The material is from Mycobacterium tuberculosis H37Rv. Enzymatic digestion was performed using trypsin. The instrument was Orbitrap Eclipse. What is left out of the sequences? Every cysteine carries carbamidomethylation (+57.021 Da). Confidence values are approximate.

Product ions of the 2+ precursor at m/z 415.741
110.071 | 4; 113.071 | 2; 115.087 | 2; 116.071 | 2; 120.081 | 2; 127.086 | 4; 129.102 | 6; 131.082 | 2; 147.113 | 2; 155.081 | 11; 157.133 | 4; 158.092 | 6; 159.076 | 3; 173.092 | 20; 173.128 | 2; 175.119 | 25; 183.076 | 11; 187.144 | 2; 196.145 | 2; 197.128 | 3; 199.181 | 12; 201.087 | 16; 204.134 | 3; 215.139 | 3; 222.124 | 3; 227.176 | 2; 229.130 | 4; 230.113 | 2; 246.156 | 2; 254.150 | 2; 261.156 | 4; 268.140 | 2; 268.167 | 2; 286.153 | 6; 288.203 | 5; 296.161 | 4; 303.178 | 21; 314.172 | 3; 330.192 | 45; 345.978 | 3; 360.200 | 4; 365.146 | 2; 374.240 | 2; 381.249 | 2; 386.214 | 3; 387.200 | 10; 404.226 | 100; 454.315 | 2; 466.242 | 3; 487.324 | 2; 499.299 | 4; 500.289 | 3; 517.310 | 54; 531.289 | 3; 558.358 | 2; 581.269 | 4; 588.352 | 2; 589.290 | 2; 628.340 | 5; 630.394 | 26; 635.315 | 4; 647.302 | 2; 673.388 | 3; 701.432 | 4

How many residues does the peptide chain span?
Residue count: 8.

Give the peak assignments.
404.23  y4
517.31  y5
630.39  y6
175.12  y1
303.18  y3
173.09  a2
201.09  b2
199.18  int. LI-28
183.08  b2-18
387.20  y4-17
158.09  y1-17
286.15  y3-17
701.43  y7
229.13  y2-17
499.30  y5-18
296.16  b3-18
215.14  int. IT
159.08  int. TG
197.13  int. IT-18
386.21  y4-18
314.17  b3
500.29  y5-17
246.16  y2
230.11  int. TGA
227.18  int. LI
131.08  int. TG-28
187.14  int. IT-28

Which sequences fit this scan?
EALITGAR, 99%

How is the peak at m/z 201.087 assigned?
The peak at m/z 201.087 belongs to b2, i.e. the first 2 residues (EA), charge 1+.